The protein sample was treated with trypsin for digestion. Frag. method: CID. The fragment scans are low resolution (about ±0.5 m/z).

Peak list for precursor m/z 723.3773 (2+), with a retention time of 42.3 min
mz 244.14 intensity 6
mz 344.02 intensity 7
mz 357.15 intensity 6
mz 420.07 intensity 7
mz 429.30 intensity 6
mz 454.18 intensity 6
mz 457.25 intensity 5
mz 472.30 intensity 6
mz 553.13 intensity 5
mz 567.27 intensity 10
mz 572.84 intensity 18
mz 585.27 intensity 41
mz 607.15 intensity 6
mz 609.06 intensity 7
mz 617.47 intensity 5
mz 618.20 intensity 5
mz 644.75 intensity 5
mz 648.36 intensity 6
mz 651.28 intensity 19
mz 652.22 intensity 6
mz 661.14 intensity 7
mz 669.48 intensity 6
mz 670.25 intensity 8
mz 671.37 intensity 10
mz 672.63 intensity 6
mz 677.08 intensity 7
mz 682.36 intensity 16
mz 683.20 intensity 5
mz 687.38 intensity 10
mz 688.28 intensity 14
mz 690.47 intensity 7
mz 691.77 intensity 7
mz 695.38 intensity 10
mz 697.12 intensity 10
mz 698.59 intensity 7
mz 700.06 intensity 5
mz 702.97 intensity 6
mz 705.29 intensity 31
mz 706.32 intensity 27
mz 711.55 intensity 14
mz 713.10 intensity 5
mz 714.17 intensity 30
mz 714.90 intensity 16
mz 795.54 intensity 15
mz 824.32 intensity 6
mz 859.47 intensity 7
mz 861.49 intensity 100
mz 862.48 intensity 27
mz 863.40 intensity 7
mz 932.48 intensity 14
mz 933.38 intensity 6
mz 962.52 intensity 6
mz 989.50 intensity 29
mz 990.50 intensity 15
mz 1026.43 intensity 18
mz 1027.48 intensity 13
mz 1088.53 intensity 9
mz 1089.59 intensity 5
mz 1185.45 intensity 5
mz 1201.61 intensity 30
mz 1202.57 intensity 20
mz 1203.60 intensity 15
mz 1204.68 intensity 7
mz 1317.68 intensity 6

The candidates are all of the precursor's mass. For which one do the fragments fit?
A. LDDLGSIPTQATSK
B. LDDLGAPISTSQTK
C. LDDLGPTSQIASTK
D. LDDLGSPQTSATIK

LDDLGAPISTSQTK, listed as B.

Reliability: 99%
Peaks accounted for: 344.02 = b3; 429.30 = a4; 457.25 = b4; 567.27 = b6-H2O; 585.27 = b6; 651.28 = y6; 652.22 = y6 iso1; 682.36 = b7; 683.20 = b7 iso1; 714.17 = parent-H2O++; 795.54 = b8; 861.49 = y8; 862.48 = y8 iso1; 932.48 = y9; 933.38 = y9 iso1; 989.50 = y10; 990.50 = y10 iso1